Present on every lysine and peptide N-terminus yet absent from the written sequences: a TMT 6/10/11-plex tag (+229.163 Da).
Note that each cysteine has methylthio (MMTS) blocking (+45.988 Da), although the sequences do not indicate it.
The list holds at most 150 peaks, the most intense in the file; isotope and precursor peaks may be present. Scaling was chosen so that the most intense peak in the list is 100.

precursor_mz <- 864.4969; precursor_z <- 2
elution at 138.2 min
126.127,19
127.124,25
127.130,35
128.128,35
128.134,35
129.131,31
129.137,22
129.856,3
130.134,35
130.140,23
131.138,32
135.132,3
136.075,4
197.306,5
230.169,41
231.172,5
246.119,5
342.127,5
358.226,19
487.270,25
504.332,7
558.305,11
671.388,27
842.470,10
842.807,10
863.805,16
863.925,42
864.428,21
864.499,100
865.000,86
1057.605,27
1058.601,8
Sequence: QEAIPEDVIQK [confident, 99%]
Mods: only the fixed ones; Elemental formula: C71[13C]8H132N16[15N]2O24; Theoretical neutral mass: 1726.9871 Da; Explained intensity: 85%; Backbone bonds with an ion: 5 of 10; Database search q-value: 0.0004; Precursor neutral mass: 1726.979 Da; Residues the ladder does not order: P5-I9, Q10-K11
Assigned peaks: 126.127 reporter ion, 127.124 reporter ion, 127.130 reporter ion, 128.128 reporter ion, 128.134 reporter ion, 129.131 reporter ion, 129.137 reporter ion, 130.134 reporter ion, 130.140 reporter ion, 131.138 reporter ion, 230.169 whole tag, 231.172 whole tag 13C, 342.127 internal PED, 358.226 b(1), 487.270 b(2), 504.332 y(2), 558.305 b(3), 671.388 b(4), 864.499 precursor++, 865.000 precursor++ 13C, 1057.605 y(7), 1058.601 y(7) 13C

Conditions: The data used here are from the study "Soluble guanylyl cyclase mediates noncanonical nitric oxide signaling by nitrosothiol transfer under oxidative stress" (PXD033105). The study covers Mus musculus and Rattus norvegicus. The digest was prepared with trypsin. The mass spectrometer was Q Exactive HF.